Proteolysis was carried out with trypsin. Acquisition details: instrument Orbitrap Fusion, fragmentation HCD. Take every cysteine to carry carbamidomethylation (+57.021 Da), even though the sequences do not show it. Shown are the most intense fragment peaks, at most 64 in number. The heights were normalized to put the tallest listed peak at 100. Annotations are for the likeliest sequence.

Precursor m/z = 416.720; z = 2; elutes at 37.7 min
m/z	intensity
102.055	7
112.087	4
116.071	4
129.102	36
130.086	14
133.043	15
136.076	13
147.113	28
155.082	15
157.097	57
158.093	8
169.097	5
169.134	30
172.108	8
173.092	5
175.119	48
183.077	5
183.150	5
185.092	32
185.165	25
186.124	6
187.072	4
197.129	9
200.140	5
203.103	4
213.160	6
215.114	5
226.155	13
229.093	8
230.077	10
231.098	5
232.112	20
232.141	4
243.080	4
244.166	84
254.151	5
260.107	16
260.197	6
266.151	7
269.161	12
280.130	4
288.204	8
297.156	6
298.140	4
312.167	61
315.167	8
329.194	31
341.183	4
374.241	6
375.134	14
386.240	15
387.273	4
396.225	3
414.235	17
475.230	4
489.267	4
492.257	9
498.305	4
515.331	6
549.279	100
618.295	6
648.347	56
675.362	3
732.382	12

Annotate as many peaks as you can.
175.119 is y1, 232.141 is y2, 329.194 is y3, 492.257 is y4, 549.279 is y5, 648.347 is y6, 185.092 is b2, 341.183 is b4, 158.093 is y1-NH3, 215.114 is y2-NH3, 312.167 is y3-NH3, 475.230 is y4-NH3, 266.151 is b3-H2O, 157.097 is a2, 155.082 is int(PG), 169.134 is int(PV-CO), 197.129 is int(PV), 254.151 is int(PVG), 112.087 is R-NH3 immonium, 136.076 is Y immonium

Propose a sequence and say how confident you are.
SPVGYPGR 0.99

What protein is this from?
Oxidoreductase, 2-nitropropane dioxygenase family protein (HMPREF0397_0307, D5RAS2), residues 272 to 279.